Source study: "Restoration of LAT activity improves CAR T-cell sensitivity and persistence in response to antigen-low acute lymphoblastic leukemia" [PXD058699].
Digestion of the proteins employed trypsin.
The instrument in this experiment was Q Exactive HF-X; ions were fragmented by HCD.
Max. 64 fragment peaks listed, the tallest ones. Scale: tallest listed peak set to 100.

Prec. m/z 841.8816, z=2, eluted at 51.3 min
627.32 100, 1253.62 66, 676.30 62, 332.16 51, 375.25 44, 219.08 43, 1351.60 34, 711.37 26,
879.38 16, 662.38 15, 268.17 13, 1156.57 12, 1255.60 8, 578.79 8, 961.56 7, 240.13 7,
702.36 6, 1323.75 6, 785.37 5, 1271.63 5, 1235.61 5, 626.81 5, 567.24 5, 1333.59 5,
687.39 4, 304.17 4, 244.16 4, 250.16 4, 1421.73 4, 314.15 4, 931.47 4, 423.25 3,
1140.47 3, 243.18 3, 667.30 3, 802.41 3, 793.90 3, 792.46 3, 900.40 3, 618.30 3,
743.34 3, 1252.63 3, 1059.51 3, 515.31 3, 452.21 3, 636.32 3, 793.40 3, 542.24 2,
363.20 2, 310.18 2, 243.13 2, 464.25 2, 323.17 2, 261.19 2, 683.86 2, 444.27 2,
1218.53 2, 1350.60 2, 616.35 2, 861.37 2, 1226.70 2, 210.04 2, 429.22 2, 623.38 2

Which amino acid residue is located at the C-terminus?
Arginine [R].

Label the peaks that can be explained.
375.25 y3, 542.24 y4, 785.37 y7, 1351.60 y12, 676.30 y12++, 219.08 b2, 332.16 b3, 429.22 b4, 444.27 y4-H3PO4, 515.31 y5-H3PO4, 616.35 y6-H3PO4, 687.39 y7-H3PO4, 802.41 y8-H3PO4, 1059.51 y10-H3PO4, 1140.47 y10-NH3, 1156.57 y11-H3PO4, 578.79 y11-H3PO4++, 1253.62 y12-H3PO4, 1333.59 y12-H2O, 627.32 y12-H3PO4++, 667.30 y12-H2O++, 683.86 y13-H3PO4++, 268.17 b3-CH4SO, 314.15 b3-H2O, 636.32 b6-H2O, 304.17 a3, 323.17 internal PPQ, 452.21 internal PPQE, 567.24 internal PPQED

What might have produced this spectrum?
* M(+15.99)ALPPQEDATAS(+79.97)PPR(+6.02) (99%)

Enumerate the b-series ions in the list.
b2, b3 and b4.